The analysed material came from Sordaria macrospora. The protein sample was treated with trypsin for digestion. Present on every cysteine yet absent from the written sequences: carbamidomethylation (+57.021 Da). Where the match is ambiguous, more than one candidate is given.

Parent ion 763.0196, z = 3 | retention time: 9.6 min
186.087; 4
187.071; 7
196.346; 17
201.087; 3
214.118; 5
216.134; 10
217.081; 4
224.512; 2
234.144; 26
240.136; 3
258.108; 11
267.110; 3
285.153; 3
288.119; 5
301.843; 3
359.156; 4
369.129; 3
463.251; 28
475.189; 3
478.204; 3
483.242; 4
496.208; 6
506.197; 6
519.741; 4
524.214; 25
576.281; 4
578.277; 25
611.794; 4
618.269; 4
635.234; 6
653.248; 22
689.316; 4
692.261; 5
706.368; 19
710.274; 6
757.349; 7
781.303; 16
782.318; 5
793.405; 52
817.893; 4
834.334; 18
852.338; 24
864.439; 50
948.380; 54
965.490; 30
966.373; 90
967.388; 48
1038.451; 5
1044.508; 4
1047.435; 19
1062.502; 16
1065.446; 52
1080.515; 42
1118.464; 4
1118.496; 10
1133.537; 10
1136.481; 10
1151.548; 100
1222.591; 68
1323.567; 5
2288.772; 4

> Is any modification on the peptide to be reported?
No modifications to list.

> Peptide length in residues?
Residues: 23.

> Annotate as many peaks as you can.
* 234.144 = y2 +SK
* 463.251 = y4 +TQ
* 578.277 = y5 +D
* 706.368 = y6 +K
* 793.405 = y7 +S
* 864.439 = y8 +A
* 965.490 = y9 +T
* 483.242 = y9 2+
* 1080.515 = y10 +D
* 1151.548 = y11 +A
* 576.281 = y11 2+
* 1222.591 = y12 +A
* 611.794 = y12 2+
* 817.893 = y17 2+
* 187.071 = b2 +EG
* 258.108 = b3 +A
* 524.214 = b5 +EH
* 653.248 = b6 +E
* 710.274 = b7 +G
* 781.303 = b8 +A
* 852.338 = b9 +A
* 966.373 = b10 +N
* 1065.446 = b11 +V
* 1136.481 = b12 +A
* 216.134 = y2-H2O
* 1062.502 = y10-H2O
* 1133.537 = y11-H2O
* 506.197 = b5-H2O
* 635.234 = b6-H2O
* 692.261 = b7-H2O
* 834.334 = b9-H2O
* 948.380 = b10-H2O
* 475.189 = b10-NH3 2+
* 1047.435 = b11-H2O
* 1118.496 = b12-H2O
* 757.349 = prec-NH3 3+
* 186.087 = int. AN
* 201.087 = int. AE
* 214.118 = int. NV
* 217.081 = int. DT
* 267.110 = int. EH
* 285.153 = int. ANV
* 288.119 = int. ADT
* 359.156 = int. AADT

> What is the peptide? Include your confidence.
EGAEHEGAANVAADTASKDTQSK 0.99

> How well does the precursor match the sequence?
By calculation the m/z is 763.0193, which means an error of +0.4 ppm.

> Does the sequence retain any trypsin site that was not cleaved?
Yes, 1: after K18.

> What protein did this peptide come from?
Phosphatidate cytidylyltransferase, mitochondrial (SMACR_01181, A0A8S8ZY13), residues 71 to 93.